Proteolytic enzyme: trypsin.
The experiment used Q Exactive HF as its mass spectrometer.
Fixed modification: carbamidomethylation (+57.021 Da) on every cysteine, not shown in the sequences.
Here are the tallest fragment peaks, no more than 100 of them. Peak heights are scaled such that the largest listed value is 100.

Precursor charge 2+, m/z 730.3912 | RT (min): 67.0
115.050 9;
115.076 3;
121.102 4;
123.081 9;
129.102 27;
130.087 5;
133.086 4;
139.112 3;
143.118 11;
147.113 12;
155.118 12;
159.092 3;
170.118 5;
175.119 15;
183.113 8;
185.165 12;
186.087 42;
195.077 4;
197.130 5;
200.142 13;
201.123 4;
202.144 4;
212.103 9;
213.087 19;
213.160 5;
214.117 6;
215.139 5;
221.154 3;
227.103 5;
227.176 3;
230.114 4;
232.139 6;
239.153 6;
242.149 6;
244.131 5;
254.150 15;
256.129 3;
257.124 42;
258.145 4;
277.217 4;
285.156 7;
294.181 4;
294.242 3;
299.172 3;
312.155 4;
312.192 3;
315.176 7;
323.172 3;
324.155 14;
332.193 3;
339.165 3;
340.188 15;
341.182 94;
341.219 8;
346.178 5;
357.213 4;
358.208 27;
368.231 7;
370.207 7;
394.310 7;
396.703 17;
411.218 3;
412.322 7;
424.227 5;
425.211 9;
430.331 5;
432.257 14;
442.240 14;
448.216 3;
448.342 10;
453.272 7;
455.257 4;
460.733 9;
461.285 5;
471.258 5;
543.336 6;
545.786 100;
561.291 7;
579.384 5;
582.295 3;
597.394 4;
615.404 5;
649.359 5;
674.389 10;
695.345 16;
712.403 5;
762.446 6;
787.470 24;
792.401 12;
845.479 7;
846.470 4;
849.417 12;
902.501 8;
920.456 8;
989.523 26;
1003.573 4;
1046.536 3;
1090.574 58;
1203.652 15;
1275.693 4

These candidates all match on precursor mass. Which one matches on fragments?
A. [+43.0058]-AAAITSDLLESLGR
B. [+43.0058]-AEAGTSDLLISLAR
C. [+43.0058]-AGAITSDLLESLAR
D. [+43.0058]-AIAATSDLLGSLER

Choose A, [+43.0058]-AAAITSDLLESLGR. Matched b and y ions stand at 16 for A, 2 for B, 2 for C and 12 for D.

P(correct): 0.85
What each peak is:
545.786: y(10)++
1090.574: y(10)+
257.124: b(3)+
186.087: b(2)+
989.523: y(9)+
787.470: y(7)+
1203.652: y(11)+
175.119: y(1)+
432.257: y(4)+
674.389: y(6)+
115.050: b(1)+
902.501: y(8)+
370.207: b(4)+
561.291: y(5)+
232.139: y(2)+
471.258: b(5)+
258.145: internal-SLG
357.213: internal-AAIT